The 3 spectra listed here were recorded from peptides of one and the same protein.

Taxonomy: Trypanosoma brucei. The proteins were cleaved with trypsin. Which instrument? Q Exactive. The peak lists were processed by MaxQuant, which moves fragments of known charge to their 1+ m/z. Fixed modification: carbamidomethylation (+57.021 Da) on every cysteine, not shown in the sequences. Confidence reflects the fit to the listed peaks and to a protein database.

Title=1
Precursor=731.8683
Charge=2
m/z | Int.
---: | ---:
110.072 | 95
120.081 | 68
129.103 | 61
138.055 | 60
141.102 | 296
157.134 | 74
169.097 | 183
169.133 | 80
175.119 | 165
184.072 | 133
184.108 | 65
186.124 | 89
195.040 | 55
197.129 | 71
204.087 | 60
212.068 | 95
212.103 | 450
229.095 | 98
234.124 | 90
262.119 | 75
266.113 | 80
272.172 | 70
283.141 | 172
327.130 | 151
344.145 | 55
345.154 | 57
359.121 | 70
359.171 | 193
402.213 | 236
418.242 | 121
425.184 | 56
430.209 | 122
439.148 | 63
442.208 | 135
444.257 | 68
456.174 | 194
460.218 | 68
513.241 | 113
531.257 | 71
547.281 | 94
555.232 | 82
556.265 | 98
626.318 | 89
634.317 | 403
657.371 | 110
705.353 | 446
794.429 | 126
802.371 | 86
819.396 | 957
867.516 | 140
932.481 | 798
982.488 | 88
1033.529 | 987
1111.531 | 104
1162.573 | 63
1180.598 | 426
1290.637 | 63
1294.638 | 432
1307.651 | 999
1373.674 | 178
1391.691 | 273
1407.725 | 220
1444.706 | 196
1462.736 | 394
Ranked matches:
- APNFTLNASETAAR	99%
Fragment annotation: y(1) (175.12); y(4) (418.24); y(5) (547.28); y(6) (634.32); y(7) (705.35); y(8) (819.40); y(9) (932.48); y(10) (1033.53); y(11) (1180.60); y(12) (1294.64); y(13) (1391.69); b(2) (169.10); b(3) (283.14); b(4) (430.21); b(5) (531.26); y(8)-NH3 (802.37); y(13)-H2O (1373.67); b(3)-NH3 (266.11); b(5)-H2O (513.24); a(2) (141.10); a(4) (402.21); parent (1462.74); int PN-CO (184.11); int PN (212.10); int NF-CO (234.12); int NF (262.12); int PNF (359.17); int PNFT (460.22); imm(F) (120.08)

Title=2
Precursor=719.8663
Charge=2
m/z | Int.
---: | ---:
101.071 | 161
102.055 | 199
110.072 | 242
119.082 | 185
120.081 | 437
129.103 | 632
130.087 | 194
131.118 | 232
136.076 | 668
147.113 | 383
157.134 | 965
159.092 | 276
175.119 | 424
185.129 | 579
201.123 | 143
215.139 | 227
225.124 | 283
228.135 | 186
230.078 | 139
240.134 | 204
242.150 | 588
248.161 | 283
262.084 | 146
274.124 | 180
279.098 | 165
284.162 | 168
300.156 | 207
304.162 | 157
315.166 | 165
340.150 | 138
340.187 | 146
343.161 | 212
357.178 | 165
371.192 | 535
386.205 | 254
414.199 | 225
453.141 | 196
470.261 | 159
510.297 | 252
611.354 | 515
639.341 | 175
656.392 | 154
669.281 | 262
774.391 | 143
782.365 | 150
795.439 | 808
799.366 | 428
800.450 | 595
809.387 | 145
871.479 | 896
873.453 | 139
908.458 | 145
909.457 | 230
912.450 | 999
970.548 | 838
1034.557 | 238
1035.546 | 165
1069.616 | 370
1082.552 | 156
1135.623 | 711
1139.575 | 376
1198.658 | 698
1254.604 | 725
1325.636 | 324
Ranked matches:
- IADGGILCEYVTK	99%
Fragment annotation: y(1) (147.11); y(2) (248.16); y(4) (510.30); y(5) (639.34); y(6) (799.37); y(7) (912.45); y(9) (1082.55); y(10) (1139.58); y(11) (1254.60); y(12) (1325.64); b(2) (185.13); b(3) (300.16); b(4) (357.18); b(5) (414.20); y(1)-H2O (129.10); y(1)-NH3 (130.09); a(2) (157.13); a(5) (386.21); int GGI (228.14); int DGG (230.08); int DGGI (343.16); int CEY (453.14); imm(E) (102.06); imm(Y) (136.08)

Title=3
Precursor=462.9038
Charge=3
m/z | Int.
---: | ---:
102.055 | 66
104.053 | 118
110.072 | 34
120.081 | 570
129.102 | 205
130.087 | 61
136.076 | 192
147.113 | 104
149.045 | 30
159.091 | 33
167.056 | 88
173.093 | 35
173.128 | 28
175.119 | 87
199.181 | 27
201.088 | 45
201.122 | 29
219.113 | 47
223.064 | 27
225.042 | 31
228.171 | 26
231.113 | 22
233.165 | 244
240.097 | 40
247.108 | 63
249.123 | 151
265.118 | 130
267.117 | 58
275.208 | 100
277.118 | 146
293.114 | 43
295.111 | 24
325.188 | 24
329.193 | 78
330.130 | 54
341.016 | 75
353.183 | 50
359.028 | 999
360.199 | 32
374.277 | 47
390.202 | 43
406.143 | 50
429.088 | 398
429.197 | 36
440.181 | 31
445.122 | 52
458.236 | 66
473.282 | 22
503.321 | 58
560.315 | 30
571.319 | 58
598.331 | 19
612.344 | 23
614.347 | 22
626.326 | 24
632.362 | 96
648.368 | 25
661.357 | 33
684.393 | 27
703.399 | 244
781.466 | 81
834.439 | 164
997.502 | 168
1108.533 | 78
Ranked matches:
- LFEYMAEEVKK	99%
Fragment annotation: y(1) (147.11); y(2) (275.21); y(3) (374.28); y(4) (503.32); y(5) (632.36); y(6) (703.40); y(7) (834.44); y(8) (997.50); b(3) (390.20); y(1)-H2O (129.10); y(1)-NH3 (130.09); y(5)-H2O (614.35); y(9)-H2O (1108.53); a(2) (233.17); int AEE (330.13); int AEEV (429.20); int FEY (440.18); imm(E) (102.06); imm(M) (104.05); imm(F) (120.08); imm(Y) (136.08)

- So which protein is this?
  Heat shock protein, putative (Tb10.389.0880, Q388X2).

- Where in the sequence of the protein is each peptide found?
  LFEYMAEEVKK (247-257), APNFTLNASETAAR (367-380), IADGGILCEYVTK (615-627).

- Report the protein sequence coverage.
  Coverage = 38/811 residues = 5%.